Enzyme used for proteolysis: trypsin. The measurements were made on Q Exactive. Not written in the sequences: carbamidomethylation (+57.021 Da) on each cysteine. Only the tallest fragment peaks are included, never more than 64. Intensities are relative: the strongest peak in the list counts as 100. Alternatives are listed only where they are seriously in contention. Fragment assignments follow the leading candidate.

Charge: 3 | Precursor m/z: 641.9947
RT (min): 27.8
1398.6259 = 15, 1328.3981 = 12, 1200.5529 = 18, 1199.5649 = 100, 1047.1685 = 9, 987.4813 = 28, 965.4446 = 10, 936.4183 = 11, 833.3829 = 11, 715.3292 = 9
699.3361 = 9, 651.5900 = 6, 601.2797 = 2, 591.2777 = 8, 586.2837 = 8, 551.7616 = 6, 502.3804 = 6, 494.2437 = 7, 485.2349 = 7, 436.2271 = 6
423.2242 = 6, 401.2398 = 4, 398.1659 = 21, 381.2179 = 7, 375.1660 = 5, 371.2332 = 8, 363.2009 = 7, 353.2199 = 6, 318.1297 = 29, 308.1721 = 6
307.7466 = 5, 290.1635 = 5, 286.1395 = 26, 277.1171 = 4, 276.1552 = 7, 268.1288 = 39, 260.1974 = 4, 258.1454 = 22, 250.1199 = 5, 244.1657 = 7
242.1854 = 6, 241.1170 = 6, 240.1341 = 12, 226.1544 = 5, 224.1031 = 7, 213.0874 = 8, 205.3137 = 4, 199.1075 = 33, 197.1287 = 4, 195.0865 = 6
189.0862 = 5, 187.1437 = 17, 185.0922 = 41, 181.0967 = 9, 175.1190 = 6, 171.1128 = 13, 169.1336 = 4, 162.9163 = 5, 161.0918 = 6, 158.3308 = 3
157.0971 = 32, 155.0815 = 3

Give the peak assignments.
a2 = 157.0971, int(PT-CO) = 171.1128, int(PT-H2O) = 181.0967, b2 = 185.0922, int(PT) = 199.1075, int(PD) = 213.0874, int(KP) = 226.1544, int(IK) = 242.1854, a3 = 258.1454, b3-H2O = 268.1288, y2 = 276.1552, int(FE) = 277.1171, b3 = 286.1395, b4-H2O = 381.2179, y3 = 423.2242, y8-H2O^2 = 485.2349, y8^2 = 494.2437, y9^2 = 551.7616, y4 = 586.2837, y10-H2O^2 = 591.2777, y12^2 = 699.3361, y5 = 715.3292, y8 = 987.4813, y10 = 1199.5649

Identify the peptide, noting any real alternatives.
SPTIKPTPDGSKEYFEK, 0.99